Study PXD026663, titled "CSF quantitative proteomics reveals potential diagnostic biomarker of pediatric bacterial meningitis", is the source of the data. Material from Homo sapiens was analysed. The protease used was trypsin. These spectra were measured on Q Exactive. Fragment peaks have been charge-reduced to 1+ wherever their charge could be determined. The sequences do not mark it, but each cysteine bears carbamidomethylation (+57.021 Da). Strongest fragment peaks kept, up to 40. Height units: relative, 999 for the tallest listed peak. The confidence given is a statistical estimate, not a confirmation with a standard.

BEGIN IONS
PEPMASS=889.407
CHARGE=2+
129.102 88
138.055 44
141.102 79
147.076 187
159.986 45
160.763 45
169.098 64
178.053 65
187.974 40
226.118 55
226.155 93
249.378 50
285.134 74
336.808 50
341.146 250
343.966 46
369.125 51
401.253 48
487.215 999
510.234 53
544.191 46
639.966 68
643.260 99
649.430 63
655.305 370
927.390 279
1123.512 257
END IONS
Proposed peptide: FHPDTDDVPVPAPAGDQ
How sure: 0.90
Molecular formula: C78H112N20O28; Share of listed intensity explained: 76%; Cleavages seen: 5 of 16; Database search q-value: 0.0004; Measured neutral mass: 1776.799 Da
Annotation:
141.102  internal-PA-CO
147.076  y1
169.098  internal-PA
226.118  internal-PAG
285.134  b2
341.146  internal-PAGD
487.215  y5
544.191  internal-PDTDD
643.260  internal-PDTDDV
655.305  y7
927.390  b8
1123.512  b10